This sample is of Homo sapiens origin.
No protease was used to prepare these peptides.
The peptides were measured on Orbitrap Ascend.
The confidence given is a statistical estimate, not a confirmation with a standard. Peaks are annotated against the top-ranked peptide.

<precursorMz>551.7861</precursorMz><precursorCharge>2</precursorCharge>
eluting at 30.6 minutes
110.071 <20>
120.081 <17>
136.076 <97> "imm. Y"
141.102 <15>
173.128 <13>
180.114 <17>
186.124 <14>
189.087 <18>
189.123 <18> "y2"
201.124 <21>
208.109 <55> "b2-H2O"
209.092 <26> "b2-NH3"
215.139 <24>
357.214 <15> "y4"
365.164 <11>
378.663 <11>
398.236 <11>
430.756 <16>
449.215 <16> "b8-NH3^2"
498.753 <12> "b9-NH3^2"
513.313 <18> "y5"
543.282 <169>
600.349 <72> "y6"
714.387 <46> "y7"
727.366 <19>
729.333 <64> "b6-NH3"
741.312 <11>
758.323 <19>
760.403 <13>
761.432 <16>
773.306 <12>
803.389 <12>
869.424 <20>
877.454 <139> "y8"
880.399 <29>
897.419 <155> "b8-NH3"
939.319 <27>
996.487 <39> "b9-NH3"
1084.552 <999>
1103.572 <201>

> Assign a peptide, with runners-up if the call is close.
QPYNSRPAVA
Certainty: 99%